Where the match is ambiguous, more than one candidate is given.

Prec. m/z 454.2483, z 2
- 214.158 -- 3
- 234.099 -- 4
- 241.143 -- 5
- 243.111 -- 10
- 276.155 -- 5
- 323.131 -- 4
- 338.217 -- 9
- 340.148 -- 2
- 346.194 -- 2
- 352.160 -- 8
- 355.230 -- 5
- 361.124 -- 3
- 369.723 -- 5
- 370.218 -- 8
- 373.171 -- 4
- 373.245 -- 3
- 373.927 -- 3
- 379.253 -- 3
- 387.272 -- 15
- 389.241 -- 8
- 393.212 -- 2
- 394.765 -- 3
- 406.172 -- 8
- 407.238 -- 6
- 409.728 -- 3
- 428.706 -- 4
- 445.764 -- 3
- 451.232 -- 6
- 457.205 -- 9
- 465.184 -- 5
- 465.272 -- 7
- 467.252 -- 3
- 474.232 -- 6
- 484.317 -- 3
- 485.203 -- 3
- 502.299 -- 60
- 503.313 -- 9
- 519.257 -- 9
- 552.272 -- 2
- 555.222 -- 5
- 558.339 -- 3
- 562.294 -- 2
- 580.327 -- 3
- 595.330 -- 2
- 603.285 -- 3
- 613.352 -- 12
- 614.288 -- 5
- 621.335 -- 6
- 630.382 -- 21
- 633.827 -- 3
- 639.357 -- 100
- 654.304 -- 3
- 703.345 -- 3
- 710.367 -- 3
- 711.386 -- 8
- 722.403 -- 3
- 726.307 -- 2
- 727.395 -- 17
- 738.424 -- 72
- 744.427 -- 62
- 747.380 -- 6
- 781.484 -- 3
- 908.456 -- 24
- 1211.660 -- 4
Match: YNQLIEK - 98%
Modifications: none | Calculated mass: 906.4811 Da | Share of listed intensity explained: 23% | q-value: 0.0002 | Protein match: Histidinol-phosphate aminotransferase (hisC, A5FFY0) | Residues: 305-311
Fragment matches:
744.427,y6
630.382,y5
727.395,y6-NH3
613.352,y5-NH3
519.257,b4
389.241,y3
406.172,b3
276.155,y2
484.317,y4-H2O
Looks chimeric with: AVVHDVLR [z=2] - y3 387.272, b4 407.238, y4 502.299, b6 621.335, y5 639.357, y6 738.424

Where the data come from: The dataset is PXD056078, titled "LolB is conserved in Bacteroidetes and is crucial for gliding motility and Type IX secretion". Sample: Flavobacterium johnsoniae. Digested with trypsin. These spectra were measured on timsTOF Pro.